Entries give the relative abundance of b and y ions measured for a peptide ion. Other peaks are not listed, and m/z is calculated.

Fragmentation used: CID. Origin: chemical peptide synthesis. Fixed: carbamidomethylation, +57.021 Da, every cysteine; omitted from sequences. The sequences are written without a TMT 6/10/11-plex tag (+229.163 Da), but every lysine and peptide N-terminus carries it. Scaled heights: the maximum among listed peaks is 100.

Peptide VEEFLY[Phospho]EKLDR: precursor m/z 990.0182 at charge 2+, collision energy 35
```
329.24;14 [b1]
403.23;5 [y3]
445.27;2 [y5++]
458.28;36 [b2]
587.32;42 [b3]
696.86;4 [y8++]
734.39;28 [b4]
760.49;38 [y4]
761.38;16 [y9++]
788.91;9 [b8++]
825.90;9 [y10++]
845.45;11 [b9++]
847.48;33 [b5]
889.53;19 [y5]
902.96;100 [b10++]
1090.51;14 [b6]
1132.56;19 [y6]
1219.55;24 [b7]
1245.64;14 [y7]
1392.71;33 [y8]
1521.76;8 [y9]
1576.81;6 [b8]
1650.80;8 [y10]
1689.89;5 [b9]
1804.92;97 [b10]
```

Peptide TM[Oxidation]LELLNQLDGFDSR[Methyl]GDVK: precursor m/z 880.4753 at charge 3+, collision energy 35
```
331.22;3 [b1]
376.28;7 [y1]
409.26;1 [y5++]
452.77;91 [y6++]
475.34;44 [y2]
478.25;2 [b2]
510.29;2 [y7++]
583.82;2 [y8++]
590.37;3 [y3]
591.34;3 [b3]
612.33;100 [y9++]
647.39;16 [y4]
669.85;7 [y10++]
720.38;10 [b4]
726.39;7 [y11++]
790.42;13 [y12++]
817.51;3 [y5]
833.46;9 [b5]
847.44;16 [y13++]
903.98;8 [y14++]
904.54;10 [y6]
946.55;7 [b6]
960.52;9 [y15++]
997.02;6 [b15++]
1019.57;2 [y7]
1025.04;7 [y16++]
1060.59;5 [b7]
1081.59;10 [y17++]
1083.04;55 [b17++]
1132.58;6 [b18++]
1155.10;5 [y18++]
1166.64;1 [y8]
1188.65;3 [b8]
1223.66;7 [y9]
1301.73;3 [b9]
1338.69;2 [y10]
1416.76;32 [b10]
1451.77;1 [y11]
1735.88;11 [b13]
```

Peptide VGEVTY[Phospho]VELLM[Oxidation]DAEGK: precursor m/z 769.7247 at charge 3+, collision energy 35
```
329.24;9 [b1]
376.28;52 [y1]
386.26;2 [b2]
433.30;100 [y2]
448.22;10 [y6++]
504.77;6 [y7++]
515.30;2 [b3]
561.31;11 [y8++]
562.34;61 [y3]
614.37;7 [b4]
625.83;9 [y9++]
633.38;26 [y4]
675.36;11 [y10++]
715.42;13 [b5]
748.40;60 [y5]
796.88;3 [y11++]
847.40;2 [y12++]
895.44;29 [y6]
896.94;8 [y13++]
958.45;19 [b6]
961.46;2 [y14++]
989.97;3 [y15++]
1008.52;8 [y7]
1057.52;18 [b7]
1121.61;1 [y8]
1186.56;28 [b8]
1250.65;2 [y9]
1299.64;35 [b9]
1412.73;28 [b10]
1559.76;2 [b11]
```